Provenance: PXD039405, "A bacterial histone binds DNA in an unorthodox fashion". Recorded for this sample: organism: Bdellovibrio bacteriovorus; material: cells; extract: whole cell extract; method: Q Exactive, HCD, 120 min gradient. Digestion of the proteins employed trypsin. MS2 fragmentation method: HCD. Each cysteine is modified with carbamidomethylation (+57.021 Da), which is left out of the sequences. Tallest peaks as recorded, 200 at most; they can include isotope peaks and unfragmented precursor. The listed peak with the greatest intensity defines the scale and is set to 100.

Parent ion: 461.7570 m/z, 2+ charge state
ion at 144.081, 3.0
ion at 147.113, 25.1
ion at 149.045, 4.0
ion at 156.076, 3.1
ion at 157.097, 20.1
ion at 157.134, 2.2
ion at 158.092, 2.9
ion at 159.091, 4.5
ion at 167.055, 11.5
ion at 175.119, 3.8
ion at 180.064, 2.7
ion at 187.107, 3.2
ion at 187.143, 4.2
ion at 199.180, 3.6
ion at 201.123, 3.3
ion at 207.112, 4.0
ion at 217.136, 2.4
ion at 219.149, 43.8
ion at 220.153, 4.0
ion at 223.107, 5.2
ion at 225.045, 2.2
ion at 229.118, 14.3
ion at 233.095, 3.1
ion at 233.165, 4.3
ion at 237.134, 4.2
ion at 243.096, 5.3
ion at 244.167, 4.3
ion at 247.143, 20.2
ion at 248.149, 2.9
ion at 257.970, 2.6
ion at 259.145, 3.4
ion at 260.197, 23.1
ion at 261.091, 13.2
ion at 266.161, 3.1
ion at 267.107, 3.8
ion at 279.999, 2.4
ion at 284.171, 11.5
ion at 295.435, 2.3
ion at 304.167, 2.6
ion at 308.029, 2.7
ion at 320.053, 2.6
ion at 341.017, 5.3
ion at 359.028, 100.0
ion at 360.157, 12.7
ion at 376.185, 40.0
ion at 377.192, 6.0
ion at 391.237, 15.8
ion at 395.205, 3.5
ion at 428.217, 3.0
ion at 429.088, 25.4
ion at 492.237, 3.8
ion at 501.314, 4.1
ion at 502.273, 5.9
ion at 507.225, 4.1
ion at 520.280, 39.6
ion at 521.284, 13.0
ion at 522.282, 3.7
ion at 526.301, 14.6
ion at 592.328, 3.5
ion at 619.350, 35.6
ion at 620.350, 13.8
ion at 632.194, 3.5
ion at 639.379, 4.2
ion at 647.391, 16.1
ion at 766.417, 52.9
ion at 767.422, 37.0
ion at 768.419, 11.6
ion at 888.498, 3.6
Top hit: GVFVEMLK
Probability: 0.99
Lower-ranked matches: n/a
PTMs: none
Molecular formula: C43H71N9O11S
Calculated mass: 921.4994 Da
Precursor mass error: +0.1 ppm
Share of listed intensity explained: 46%
Backbone bonds with an ion: 6 of 7
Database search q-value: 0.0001
Observed mass: 921.499 Da
Order not shown by the fragments: G1-V2
Assigned peaks:
  766.417 y6
  376.185 internal-FVE
  520.280 y4
  767.422 y6 iso1
  619.350 y5
  147.113 y1
  260.197 y2
  157.097 b2
  391.237 y3
  620.350 y5 iso1
  521.284 y4 iso1
  360.157 internal-VEM
  768.419 y6 iso2
  377.192 internal-FVE iso1
  502.273 y4-H2O
  507.225 internal-FVEM
  304.167 b3